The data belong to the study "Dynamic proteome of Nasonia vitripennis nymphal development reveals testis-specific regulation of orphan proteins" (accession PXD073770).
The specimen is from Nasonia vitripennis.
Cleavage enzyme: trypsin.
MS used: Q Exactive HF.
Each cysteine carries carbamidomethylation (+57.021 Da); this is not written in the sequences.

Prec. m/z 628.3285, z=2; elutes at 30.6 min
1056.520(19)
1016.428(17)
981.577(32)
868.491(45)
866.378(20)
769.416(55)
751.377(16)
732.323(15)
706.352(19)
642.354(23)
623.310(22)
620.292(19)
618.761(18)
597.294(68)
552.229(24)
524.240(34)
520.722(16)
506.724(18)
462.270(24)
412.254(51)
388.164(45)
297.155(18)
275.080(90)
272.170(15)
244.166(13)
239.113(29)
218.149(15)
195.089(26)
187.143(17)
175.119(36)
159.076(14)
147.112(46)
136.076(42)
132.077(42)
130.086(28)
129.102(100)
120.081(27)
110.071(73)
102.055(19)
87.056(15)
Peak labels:
  129.102 y1-H2O
  275.080 b2
  110.071 Imm-H
  769.416 y7
  147.112 y1
  388.164 b3
  868.491 y8
  981.577 y9
  130.086 y1-NH3
  102.055 Imm-E
  87.056 a1
Best hit: NCLVGESHLVK, probability 0.90
Chemical formula: C53H90N16O17S; Error: +2.7 ppm; Explained intensity: 43%; Backbone bonds with an ion: 4 of 10; Observed mass: 1254.642 Da; Order not shown by the fragments: N1-C2, G5-V10